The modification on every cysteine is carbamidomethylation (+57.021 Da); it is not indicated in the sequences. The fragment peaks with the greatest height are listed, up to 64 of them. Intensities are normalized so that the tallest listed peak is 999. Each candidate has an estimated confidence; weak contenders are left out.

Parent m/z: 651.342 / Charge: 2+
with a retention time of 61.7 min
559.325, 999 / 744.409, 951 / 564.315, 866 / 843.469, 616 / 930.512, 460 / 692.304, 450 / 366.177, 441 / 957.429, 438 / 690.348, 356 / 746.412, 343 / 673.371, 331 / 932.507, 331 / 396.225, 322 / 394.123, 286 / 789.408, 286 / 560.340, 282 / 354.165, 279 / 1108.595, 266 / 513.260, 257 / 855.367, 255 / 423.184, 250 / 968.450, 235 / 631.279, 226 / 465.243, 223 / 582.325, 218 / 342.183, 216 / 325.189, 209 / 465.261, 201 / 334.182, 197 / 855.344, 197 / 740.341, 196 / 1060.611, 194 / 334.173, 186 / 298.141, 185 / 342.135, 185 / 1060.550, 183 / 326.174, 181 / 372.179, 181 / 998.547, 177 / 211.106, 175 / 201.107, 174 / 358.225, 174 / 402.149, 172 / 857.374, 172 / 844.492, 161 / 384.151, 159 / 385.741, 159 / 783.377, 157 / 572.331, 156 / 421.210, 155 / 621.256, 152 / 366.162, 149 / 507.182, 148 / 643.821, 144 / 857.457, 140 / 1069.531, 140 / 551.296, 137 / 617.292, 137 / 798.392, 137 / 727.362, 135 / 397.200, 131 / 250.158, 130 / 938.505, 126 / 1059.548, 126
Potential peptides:
#1 ELESVANPIMAK - high, 99%
PTMs: none; Formula: C56H96N14O19S; Intensity explained: 29%; Bond coverage: 6 of 11; Protein match: Probable heat shock protein ssa2 (ssa2, O59855); Residues whose order the peaks leave open: E1-L2, P8-K12
What each peak is: int(NPI) (325.19), int(PIM) (342.18), b3-H2O (354.17), b3 (372.18), int(ANPI) (396.23), y5 (559.33), y6 (673.37), y7 (744.41), y8 (843.47), y9 (930.51), y10 (1059.55)

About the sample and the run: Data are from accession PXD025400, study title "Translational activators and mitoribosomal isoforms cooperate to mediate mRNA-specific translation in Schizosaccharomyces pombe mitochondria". The origin of the sample is Schizosaccharomyces pombe 927. Conditions of this sample: material: mitochondria; extract: anti-cMyc immunoprecipitate. Protease for the digest: trypsin. The mass spectrometer used for acquisition was timsTOF Pro.